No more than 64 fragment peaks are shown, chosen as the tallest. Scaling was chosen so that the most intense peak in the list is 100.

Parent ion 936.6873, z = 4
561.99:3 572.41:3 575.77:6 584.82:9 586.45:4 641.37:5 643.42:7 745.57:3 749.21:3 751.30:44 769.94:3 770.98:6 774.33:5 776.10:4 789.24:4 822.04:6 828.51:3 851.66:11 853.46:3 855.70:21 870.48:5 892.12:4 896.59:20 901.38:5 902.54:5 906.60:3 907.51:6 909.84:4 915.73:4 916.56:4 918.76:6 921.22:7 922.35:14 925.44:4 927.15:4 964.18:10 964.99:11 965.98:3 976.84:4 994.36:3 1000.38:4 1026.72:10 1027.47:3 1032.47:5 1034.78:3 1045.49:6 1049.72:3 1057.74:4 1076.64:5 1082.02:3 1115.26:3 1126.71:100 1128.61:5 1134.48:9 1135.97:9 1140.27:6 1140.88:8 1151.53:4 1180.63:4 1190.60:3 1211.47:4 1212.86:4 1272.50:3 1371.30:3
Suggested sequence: unidentified
Neutral mass: 3742.720 Da

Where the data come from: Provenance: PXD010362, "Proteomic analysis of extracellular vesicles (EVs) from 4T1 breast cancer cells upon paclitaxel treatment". The sample derives from Mus musculus. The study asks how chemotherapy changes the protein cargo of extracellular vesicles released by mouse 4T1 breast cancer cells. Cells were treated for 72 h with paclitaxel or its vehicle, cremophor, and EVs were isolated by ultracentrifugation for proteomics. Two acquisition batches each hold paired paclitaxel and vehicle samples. Conditions of this sample: strain: 4T1; material: extracellular vesicles; treatment: paclitaxel; time: 72 h; medium: EV-depleted medium with 5% FBS. Acquisition was done on LTQ Orbitrap Elite. Fragment tolerance: 0.5 m/z.